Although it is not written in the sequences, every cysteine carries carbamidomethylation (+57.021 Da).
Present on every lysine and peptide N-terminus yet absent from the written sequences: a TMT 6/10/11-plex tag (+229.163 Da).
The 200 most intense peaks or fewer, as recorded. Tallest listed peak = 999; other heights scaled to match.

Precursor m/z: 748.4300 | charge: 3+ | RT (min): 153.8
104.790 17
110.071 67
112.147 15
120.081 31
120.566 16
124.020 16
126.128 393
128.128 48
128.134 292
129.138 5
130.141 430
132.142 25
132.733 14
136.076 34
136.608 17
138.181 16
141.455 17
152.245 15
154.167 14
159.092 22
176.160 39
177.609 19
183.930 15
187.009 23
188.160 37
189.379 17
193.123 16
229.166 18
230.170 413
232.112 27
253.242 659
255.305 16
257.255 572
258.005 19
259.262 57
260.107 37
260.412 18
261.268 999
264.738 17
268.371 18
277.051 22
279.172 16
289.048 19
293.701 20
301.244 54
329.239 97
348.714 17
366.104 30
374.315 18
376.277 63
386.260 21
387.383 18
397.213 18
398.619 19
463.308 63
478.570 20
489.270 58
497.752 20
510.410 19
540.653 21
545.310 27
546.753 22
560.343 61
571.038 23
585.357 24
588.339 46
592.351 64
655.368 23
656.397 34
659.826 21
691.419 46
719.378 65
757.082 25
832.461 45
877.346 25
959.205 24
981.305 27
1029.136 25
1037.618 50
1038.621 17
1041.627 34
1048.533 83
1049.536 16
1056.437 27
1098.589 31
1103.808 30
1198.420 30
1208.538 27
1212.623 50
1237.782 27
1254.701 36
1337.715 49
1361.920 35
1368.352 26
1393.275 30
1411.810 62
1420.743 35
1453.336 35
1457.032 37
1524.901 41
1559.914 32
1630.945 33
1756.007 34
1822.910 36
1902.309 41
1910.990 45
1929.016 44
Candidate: VCVMLTDFKVESK (confident, 99%)
Modified residues: only the fixed ones
Matched intensity: 36%
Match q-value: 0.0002
Protein match: DUF4773 domain-containing protein (MGAL_10B088276, A0A8B6BMP2)
Residues: 469-481
Taxon: Mytilus galloprovincialis
Neutral mass: 2242.268 Da
Order not shown by the fragments: T6-D7, F8-K9
Fragment annotation: reporter ion at 130.141, intact tag at 230.170, reporter ion at 126.128, reporter ion at 128.134, b1 at 329.239, b7 at 1048.533, b4 at 719.378, y3 at 592.351, y2 at 463.308, y1 at 376.277, y8 at 1411.810, a3 at 560.343, b2 at 489.270, a1 at 301.244, reporter ion at 128.128, y4 at 691.419, b3 at 588.339, b5 at 832.461, y9 at 1524.901, immonium F at 120.081, b7 isotope at 1049.536, reporter ion at 129.138

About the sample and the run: The biological source of the sample is Mytilus galloprovincialis. Recorded for this sample: run type: fraction series; material: gills; mixed conditions: control, solvent control (acetone) and TDCPP 10 µg/L at 7 and 28 days; extract: high pH reversed-phase peptide fraction; fraction: fraction 7. The peptides come from proteins digested with trypsin. The mass spectrometer used for acquisition was LTQ Orbitrap Elite.